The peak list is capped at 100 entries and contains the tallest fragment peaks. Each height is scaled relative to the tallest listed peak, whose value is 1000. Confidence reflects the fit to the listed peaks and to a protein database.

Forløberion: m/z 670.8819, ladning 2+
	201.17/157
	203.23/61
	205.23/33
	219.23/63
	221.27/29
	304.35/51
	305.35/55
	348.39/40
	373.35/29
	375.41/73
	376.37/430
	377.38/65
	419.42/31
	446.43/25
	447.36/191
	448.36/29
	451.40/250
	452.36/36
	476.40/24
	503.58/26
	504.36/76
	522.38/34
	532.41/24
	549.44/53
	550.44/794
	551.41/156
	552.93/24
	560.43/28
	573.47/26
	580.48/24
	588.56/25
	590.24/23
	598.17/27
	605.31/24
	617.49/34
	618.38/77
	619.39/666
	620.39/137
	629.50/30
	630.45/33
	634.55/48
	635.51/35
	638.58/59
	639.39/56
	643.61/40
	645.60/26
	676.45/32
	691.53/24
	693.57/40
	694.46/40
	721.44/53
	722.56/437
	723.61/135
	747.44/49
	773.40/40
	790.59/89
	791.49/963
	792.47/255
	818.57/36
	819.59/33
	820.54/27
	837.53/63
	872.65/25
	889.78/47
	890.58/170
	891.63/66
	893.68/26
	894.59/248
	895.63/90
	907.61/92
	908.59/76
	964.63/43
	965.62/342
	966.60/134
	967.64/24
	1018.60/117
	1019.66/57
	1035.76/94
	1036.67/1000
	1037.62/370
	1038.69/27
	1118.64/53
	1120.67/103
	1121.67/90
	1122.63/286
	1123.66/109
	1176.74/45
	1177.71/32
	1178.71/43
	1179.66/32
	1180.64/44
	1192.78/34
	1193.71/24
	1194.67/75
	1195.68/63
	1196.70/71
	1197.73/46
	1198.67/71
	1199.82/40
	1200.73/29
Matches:
#1 (itraq8)-AAGDGDVK(itraq8) (0.99)
Modified residues: an iTRAQ 8-plex tag on the N-terminus and an iTRAQ 8-plex tag on K8
Calculated mass: 1339.7557 Da
Cleavages seen: 7 of 7
Precursor neutral mass: 1339.749 Da
Fragment ions: 451.40 is y1 | 550.44 is y2 | 722.56 is y4 | 837.53 is y5 | 894.59 is y6 | 965.62 is y7 | 376.37 is b1 | 447.36 is b2 | 504.36 is b3 | 619.39 is b4 | 676.45 is b5 | 791.49 is b6 | 890.58 is b7 | 773.40 is b6-H2O | 348.39 is a1 | 476.40 is a3 | 377.38 is b1+i | 448.36 is b2+i | 452.36 is y1+i | 551.41 is y2+i | 620.39 is b4+i | 723.61 is y4+i | 792.47 is b6+i | 891.63 is b7+i | 895.63 is y6+i | 966.60 is y7+i

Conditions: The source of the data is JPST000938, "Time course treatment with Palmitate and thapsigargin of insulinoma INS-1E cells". Organism of origin: Rattus rattus. Sample conditions: material: INS-1E insulinoma cells; strain: INS-1E. Enzyme used for proteolysis: trypsin. Setup: LTQ Orbitrap Velos, CID. Fragment masses are of low resolution, good to about 0.5 m/z.